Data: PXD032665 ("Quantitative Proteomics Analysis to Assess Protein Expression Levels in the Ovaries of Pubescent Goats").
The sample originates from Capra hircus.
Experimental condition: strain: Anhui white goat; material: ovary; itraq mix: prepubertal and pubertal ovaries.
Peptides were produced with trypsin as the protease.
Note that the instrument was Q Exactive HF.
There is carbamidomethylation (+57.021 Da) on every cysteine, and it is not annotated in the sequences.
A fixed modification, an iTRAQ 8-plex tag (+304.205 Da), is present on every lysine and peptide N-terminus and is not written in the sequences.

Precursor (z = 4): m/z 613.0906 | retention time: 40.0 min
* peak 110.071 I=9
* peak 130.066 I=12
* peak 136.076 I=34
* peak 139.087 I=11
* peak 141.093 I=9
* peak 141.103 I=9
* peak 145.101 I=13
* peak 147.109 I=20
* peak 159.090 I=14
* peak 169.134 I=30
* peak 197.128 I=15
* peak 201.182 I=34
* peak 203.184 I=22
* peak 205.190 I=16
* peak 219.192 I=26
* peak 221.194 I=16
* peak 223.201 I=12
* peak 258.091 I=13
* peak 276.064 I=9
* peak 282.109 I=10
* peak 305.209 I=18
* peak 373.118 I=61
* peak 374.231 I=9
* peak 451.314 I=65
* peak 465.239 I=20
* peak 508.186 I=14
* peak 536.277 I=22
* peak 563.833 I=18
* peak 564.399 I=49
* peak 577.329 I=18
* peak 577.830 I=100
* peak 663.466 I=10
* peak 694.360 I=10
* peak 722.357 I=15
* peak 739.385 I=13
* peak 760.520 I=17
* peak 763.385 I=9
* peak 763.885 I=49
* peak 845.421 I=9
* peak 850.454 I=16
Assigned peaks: 451.31 y1, 564.40 y2, 663.47 y3, 760.52 y4, 465.24 b1, 536.28 b2, 722.36 b3, 577.83 b4++, 763.89 b7++, 845.42 b8++, 694.36 a3, 169.13 internal-PV-CO, 197.13 internal-PV, 258.09 internal-PC, 276.06 internal-CD, 373.12 internal-PCD, 136.08 Y immonium, 159.09 W immonium, 305.21 tag ion
Rank 1: CAWKPCDYPVIK
Probability: 99%
Modifications: only the fixed ones | Molecular formula: C91[13C]21H177N26[15N]3O27S2 | Theoretical neutral mass: 2448.3426 Da | Intensity explained: 64% | Bonds covered: 9 of 11 | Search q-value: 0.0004 | Protein: Complement factor H (CFH, A0A452FF76) | Position in protein: 320-331 | Taxon: Capra hircus | Measured neutral mass: 2448.333 Da | Order not fixed by the main ion series: P5-D7